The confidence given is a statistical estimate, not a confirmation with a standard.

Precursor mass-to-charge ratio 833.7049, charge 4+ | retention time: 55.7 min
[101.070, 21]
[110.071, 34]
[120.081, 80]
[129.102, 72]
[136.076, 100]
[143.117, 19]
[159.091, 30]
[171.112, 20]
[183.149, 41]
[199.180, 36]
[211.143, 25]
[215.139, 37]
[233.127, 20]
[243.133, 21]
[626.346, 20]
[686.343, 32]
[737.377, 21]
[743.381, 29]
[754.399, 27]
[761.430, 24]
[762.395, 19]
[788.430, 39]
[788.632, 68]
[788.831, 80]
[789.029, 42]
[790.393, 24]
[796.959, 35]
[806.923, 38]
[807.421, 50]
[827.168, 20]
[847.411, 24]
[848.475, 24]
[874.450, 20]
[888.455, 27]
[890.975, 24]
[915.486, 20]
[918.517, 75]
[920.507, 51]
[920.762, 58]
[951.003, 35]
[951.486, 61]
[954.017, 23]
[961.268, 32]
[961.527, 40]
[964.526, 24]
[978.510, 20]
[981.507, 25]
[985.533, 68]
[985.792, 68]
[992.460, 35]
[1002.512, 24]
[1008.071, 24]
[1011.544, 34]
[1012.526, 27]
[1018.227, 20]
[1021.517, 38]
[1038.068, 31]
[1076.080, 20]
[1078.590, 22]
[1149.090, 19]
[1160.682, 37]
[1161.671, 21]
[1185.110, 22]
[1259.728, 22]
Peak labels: 1160.68 (y12), 1259.73 (y13), 761.43 (y15++), 796.96 (y16++), 918.52 (y18++), 954.02 (y19++), 1149.09 (y22++), 243.13 (b2), 626.35 (b6), 754.40 (b7), 964.53 (b9), 129.10 (y1-H2O), 788.43 (y16-NH3++), 1002.51 (y20-NH3++), 737.38 (b7-NH3), 215.14 (a2), 101.07 (immonium Q), 120.08 (immonium F), 136.08 (immonium Y), 159.09 (immonium W)
Peptide call: EIVNGIQPIAFENAGWAYVVGAAIAIKKGCTK
Reliability: good
PTMs: none | Precursor error: +3.2 ppm | Matched intensity: 33% | Cleavages seen: 11 of 31 | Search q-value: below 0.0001 | Measured neutral mass: 3330.790 Da | Order not fixed by the main ion series: E1-I2, V3-I6, P8-I9, F11-N13, G15-W16, Y18-V19, G21-K32

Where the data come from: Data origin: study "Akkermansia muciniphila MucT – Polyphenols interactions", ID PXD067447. The sample derives from Akkermansia muciniphila ATCC BAA-835. Sample conditions: strain: MucT (ATCC BAA-835); material: cells; medium: basal medium; treatment: vehicle control; time: 12 h. Enzyme used for proteolysis: trypsin. Spectra were recorded on Orbitrap Exploris 480 using HCD fragmentation.